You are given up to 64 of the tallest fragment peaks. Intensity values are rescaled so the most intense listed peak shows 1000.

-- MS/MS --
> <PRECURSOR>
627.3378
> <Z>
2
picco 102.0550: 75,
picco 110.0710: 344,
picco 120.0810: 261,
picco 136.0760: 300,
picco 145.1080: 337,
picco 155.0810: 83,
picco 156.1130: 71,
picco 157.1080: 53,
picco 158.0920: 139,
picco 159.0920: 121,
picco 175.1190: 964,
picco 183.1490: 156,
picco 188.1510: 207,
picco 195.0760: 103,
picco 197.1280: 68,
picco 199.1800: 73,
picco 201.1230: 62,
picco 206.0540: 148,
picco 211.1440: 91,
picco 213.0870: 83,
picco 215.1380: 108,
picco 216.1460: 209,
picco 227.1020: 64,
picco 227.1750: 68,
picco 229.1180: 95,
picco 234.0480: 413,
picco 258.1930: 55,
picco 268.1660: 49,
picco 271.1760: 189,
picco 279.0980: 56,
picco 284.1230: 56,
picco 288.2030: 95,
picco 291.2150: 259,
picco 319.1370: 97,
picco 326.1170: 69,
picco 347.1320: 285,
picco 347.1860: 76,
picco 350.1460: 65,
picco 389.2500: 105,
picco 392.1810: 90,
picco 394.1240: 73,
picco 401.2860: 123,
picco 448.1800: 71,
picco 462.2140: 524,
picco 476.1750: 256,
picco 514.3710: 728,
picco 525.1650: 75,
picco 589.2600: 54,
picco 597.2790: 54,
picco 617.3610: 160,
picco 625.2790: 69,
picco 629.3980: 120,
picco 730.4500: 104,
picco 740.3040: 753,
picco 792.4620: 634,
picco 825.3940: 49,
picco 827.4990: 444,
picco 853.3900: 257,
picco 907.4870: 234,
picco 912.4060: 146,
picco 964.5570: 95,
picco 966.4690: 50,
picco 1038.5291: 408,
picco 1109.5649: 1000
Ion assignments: 175.1190 y1, 288.2030 y2, 401.2860 y3, 514.3710 y4, 629.3980 y5, 792.4620 y6, 907.4870 y7, 1038.5291 y8, 216.1460 b1, 347.1860 b2, 462.2140 b3, 625.2790 b4, 740.3040 b5, 853.3900 b6, 966.4690 b7, 157.1080 y1-H2O, 158.0920 y1-NH3, 271.1760 y2-NH3, 188.1510 a1, 597.2790 a4, 825.3940 a6, 199.1800 int. LL-CO, 201.1230 int. DL-CO, 227.1750 int. LL, 229.1180 int. DL, 279.0980 int. DY, 392.1810 int. YDL, 394.1240 int. DYD, 525.1650 int. MDYD, 136.0760 imm(Y), 145.1080 whole tag
Possible identities:
- (+144.10)-AMDYDLLLR (0.99)
Molecular formula: C53[13C]3H92N13[15N]O16S | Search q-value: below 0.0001 | Source protein: Laminin subunit beta-2 (Lamb2, Q61292) | Organism: Mus musculus | Residues whose order the peaks leave open: none

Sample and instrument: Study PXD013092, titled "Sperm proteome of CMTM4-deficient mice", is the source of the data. Derived from Mus musculus. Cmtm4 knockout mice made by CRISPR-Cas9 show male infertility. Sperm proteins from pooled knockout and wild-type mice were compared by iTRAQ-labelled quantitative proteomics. Recorded for this sample: material: sperm; itraq mix: Cmtm4 knockout and wild type. The protein sample was treated with trypsin for digestion. The peptides were measured on Q Exactive.